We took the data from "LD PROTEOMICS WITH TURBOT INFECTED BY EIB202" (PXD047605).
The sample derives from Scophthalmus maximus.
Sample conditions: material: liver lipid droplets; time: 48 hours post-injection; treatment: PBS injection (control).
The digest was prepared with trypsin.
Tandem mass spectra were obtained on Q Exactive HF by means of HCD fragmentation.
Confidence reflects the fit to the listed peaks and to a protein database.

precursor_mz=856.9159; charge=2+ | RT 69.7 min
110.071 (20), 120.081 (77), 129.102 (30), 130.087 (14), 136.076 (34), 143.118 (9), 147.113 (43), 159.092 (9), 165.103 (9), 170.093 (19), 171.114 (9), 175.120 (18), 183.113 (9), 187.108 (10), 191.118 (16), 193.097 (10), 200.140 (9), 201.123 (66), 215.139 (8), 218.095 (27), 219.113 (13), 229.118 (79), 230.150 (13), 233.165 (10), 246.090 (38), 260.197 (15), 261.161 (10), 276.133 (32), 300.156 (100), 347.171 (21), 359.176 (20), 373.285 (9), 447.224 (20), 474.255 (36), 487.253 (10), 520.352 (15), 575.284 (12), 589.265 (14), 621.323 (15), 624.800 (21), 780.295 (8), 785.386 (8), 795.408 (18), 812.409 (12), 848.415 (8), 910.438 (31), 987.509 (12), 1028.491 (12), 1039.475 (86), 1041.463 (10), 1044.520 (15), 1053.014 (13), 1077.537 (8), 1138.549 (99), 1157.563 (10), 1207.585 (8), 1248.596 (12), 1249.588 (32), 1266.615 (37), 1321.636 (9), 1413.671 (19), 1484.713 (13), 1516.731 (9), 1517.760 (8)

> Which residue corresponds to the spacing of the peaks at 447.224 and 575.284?
The step is 128.060; glutamine (Q) has residue mass 128.059 and matches it.

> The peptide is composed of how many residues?
It contains 14 residues.

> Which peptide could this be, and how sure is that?
1. DIAFQVEDC[Carbamidomethyl]DFLIK - 99%

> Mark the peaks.
120.08,imm(F)
129.10,y1-H2O
130.09,y1-NH3
147.11,y1
191.12,internal AF-CO
201.12,a2
219.11,internal AF
229.12,b2
233.17,internal FL-CO
260.20,y2
261.16,internal FL
276.13,internal FQ
300.16,b3
347.17,internal AFQ
373.29,y3
447.22,b4
520.35,y4
575.28,b5
624.80,y10-H2O^2
785.39,b7-H2O
795.41,y6
910.44,y7
1039.48,y8
1138.55,y9
1248.60,y10-H2O
1249.59,y10-NH3
1266.62,y10
1413.67,y11
1484.71,y12